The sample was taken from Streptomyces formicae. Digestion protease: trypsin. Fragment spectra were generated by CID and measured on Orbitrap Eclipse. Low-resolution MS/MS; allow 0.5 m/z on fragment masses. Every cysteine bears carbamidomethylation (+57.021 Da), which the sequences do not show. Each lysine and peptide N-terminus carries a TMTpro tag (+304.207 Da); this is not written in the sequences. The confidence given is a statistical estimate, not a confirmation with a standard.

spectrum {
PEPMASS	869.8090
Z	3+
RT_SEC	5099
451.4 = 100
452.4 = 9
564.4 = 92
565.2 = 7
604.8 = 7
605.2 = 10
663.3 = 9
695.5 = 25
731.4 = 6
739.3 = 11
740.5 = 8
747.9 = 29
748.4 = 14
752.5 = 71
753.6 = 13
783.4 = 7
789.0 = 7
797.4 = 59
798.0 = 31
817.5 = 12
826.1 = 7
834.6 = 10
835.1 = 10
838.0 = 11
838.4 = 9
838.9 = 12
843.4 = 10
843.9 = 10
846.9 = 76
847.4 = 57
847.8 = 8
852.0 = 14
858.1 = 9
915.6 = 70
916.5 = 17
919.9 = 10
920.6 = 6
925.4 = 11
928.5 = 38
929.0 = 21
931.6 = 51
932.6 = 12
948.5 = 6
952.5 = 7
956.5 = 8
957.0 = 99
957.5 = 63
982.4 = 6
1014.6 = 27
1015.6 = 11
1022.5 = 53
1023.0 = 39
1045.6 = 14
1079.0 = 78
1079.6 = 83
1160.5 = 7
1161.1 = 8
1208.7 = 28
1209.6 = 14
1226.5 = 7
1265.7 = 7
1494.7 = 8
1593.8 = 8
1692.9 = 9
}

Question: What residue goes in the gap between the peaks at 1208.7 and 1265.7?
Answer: For a gap of 57.0, the match is glycine (G), with residue mass 57.0.

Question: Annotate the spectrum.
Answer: 451.4 is y1 +K | 564.4 is y2 +I | 695.5 is y3 +M | 752.5 is y4 +G | 915.6 is y5 +Y | 1014.6 is y6 +V | 838.9 is y13^2+ | 731.4 is b4 | 931.6 is b6 +TV | 1045.6 is b7 +N | 1208.7 is b8 +Y | 1265.7 is b9 +G | 1494.7 is b12 +GGD | 747.9 is b12^2+ | 1593.8 is b13 +V | 797.4 is b13^2+ | 1692.9 is b14 +V | 846.9 is b14^2+ | 928.5 is b15^2+ +Y | 957.0 is b16^2+ +G | 1022.5 is b17^2+ +M | 1079.0 is b18^2+ +I | 838.0 is b14-18^2+ | 452.4 is y1 M+1 | 565.2 is y2 M+1 | 753.6 is y4 M+1 | 916.5 is y5 M+1 | 932.6 is b6 M+1 | 1015.6 is y6 M+1 | 1209.6 is b8 M+1

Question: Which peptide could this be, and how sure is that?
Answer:
#1 ALNQTVNYGGGDVVYGMIK (0.99)

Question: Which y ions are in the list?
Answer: y1, y2, y3, y4, y5, y6 and y13.

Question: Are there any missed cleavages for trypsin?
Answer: Missed cleavages: none.

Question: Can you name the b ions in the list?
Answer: b4, b6, b7, b8, b9, b12, b13, b14, b15, b16, b17 and b18.